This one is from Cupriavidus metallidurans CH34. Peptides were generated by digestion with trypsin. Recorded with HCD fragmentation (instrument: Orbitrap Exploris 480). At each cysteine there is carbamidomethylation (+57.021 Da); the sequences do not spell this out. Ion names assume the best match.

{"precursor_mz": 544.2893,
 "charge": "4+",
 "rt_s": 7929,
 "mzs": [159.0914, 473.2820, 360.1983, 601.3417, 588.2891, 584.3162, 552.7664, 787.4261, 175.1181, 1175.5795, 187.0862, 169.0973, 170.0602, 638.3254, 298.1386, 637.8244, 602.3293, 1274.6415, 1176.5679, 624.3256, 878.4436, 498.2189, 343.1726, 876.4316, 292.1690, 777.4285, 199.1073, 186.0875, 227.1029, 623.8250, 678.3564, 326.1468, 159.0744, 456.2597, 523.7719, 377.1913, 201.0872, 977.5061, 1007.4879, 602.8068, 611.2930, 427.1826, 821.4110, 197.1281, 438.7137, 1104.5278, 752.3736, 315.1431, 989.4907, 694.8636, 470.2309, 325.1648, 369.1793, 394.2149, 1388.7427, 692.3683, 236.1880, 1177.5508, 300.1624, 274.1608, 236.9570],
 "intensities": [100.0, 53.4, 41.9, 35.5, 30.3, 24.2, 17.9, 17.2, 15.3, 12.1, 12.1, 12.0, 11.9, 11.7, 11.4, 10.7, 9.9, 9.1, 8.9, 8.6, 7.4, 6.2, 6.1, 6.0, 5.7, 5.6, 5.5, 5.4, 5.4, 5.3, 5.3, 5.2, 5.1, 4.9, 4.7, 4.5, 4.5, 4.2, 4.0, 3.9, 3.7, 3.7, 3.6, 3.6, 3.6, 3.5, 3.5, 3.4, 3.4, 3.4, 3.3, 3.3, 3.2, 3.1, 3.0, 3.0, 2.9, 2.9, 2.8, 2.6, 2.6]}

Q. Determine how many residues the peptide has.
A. Residues: 20.

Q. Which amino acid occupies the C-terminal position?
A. Arginine [R].

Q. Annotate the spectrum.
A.
175.1181: y1 +R
360.1983: y3 +GQ
473.2820: y4 +L
601.3417: y5 +Q
787.4261: y6 +W
394.2149: y6++
169.0973: b2 +AP
298.1386: b3 +E
369.1793: b4 +A
498.2189: b5 +E
611.2930: b6 +I
876.4316: b9 +GAH
438.7137: b9++
989.4907: b10 +L
523.7719: b11++ +G
1175.5795: b12 +E
588.2891: b12++
1274.6415: b13 +V
637.8244: b13++
343.1726: y3-NH3
456.2597: y4-NH3
584.3162: y5-NH3
186.0875: internal GQ
199.1073: internal PE-CO
201.0872: internal EA
227.1029: internal PE
315.1431: internal WQ
427.1826: internal PEAE
159.0914: imm W
638.3254: b13++ 13C

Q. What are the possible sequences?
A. APEAEIGAHLGEVLWQLGQR - 99%

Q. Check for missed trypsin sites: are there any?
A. No site was missed.

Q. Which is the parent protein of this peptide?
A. Tetratricopeptide TPR_2 repeat protein (Rmet_0292, Q1LRP8), residues 581 to 600.

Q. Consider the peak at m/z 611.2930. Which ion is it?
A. The peak at m/z 611.2930 is the ion b6, which here means the first 6 residues (APEAEI), charge 1+.